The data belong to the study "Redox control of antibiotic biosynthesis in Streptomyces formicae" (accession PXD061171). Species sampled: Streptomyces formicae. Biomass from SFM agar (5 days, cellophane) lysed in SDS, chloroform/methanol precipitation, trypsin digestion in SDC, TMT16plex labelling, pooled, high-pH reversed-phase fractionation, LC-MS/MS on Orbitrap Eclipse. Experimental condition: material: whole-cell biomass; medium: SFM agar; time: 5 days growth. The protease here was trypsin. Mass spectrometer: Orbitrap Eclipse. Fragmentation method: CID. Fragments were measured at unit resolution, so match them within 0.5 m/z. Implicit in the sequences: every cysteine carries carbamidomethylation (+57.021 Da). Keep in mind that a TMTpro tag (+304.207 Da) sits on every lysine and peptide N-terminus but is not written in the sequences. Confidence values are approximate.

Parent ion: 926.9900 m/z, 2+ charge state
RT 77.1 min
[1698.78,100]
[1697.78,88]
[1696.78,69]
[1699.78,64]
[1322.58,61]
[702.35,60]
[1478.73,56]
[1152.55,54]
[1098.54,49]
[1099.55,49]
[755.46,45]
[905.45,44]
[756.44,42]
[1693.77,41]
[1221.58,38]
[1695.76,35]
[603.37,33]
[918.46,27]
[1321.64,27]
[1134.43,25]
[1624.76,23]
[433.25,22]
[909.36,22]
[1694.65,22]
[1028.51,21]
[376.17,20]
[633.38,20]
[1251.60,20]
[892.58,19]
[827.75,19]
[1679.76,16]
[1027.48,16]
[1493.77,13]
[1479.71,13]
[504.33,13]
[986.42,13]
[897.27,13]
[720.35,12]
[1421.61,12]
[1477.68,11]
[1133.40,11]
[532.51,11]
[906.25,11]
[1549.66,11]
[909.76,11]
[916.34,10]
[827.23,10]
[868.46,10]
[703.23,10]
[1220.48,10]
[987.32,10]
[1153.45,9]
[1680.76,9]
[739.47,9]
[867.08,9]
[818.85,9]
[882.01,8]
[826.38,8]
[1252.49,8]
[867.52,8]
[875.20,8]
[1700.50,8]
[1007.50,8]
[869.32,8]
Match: AGVTSFCAPPTVWR [99%]
PTMs: only the fixed ones; Chemical formula: C78[13C]7H130N20[15N]2O22S; Error: +1.5 ppm; Explained intensity: 25%; Precursor neutral mass: 1851.965 Da; Residues whose order the peaks leave open: P9-R14
Peak annotations:
376.17,b1+
433.25,b2+
504.33,a3+
532.51,b3+
633.38,b4+
702.35,b5-H2O+
703.23,b5-H2O+ isotope
720.35,b5+
739.47,y13++
755.46,y6+
826.38,y7+
867.52,b6+
986.42,y8+
987.32,y8+ isotope
1027.48,b7+
1098.54,b8+
1133.40,y9+
1220.48,y10+
1321.64,y11+
1477.68,y13+